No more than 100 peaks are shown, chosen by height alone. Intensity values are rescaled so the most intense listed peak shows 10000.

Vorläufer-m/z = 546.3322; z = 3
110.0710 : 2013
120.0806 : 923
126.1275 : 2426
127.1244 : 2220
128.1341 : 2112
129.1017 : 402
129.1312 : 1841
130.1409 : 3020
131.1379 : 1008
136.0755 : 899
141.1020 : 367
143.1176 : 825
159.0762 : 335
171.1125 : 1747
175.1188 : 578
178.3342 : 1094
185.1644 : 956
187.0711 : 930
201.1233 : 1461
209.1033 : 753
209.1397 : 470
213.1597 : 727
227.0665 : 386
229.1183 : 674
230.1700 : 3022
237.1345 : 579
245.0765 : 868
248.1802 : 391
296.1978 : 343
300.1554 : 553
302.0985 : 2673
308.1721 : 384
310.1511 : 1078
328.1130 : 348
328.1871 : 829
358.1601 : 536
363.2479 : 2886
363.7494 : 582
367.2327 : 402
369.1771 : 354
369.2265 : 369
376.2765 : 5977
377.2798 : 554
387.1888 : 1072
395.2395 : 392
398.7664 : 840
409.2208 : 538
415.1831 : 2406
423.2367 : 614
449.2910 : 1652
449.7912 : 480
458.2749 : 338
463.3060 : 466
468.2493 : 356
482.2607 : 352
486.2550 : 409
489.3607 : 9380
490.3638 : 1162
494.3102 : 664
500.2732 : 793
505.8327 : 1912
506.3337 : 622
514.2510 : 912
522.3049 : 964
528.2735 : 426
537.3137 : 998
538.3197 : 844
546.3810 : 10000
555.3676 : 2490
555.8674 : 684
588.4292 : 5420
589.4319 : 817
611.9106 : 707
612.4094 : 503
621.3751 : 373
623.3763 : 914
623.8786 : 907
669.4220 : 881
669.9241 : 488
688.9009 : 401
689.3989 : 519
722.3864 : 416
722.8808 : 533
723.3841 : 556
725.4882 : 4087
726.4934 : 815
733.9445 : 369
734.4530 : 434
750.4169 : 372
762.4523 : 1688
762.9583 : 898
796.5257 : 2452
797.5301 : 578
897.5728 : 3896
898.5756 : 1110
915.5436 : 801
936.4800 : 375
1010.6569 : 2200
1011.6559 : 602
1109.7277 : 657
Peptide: LGEDIVITAHVLK[+229.1629], probability 0.99
Monoisotopic mass: 1635.9762 Da
Precursor error: -0.9 ppm
Intensity explained: 76%
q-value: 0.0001
Precursor neutral mass: 1635.975 Da
Order not shown by the fragments: none
Peak assignments: 376.2765 y1+; 489.3607 y2+; 588.4292 y3+; 725.4882 y4+; 363.2479 y4++; 796.5257 y5+; 398.7664 y5++; 897.5728 y6+; 449.2910 y6++; 1010.6569 y7+; 505.8327 y7++; 1109.7277 y8+; 555.3676 y8++; 611.9106 y9++; 669.4220 y10++; 733.9445 y11++; 762.4523 y12++; 171.1125 b2+; 300.1554 b3+; 415.1831 b4+; 143.1176 a2+; 387.1888 a4+; 159.0762 int GE-CO; 185.1644 int IV-CO; 187.0711 int GE; 201.1233 int DI-CO; 209.1033 int AH; 209.1397 int HV-CO; 213.1597 int IV; 227.0665 int ED-H2O; 229.1183 int DI; 237.1345 int HV; 245.0765 int ED; 302.0985 int GED; 308.1721 int AHV; 310.1511 int TAH; 328.1871 int DIV; 358.1601 int EDI; 409.2208 int TAHV; 423.2367 int ITAH; 110.0710 imm. H; 230.1700 tag ion; 126.1275 reporter ion; 127.1244 reporter ion; 128.1341 reporter ion; 129.1312 reporter ion; 130.1409 reporter ion; 131.1379 reporter ion; 363.7494 y4++ iso1; 377.2798 y1+ iso1; 449.7912 y6++ iso1; 490.3638 y2+ iso1; 506.3337 y7++ iso1; 555.8674 y8++ iso1; 589.4319 y3+ iso1; 612.4094 y9++ iso1; 669.9241 y10++ iso1; 726.4934 y4+ iso1; 734.4530 y11++ iso1; 762.9583 y12++ iso1; 797.5301 y5+ iso1; 898.5756 y6+ iso1; 1011.6559 y7+ iso1

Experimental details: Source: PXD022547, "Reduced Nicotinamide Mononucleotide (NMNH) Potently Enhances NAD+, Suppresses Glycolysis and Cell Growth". The material is from Homo sapiens. Sample conditions: material: cultured cells. enzyme=trypsin. The instrument in this experiment was Orbitrap Fusion Lumos; ions were fragmented by HCD.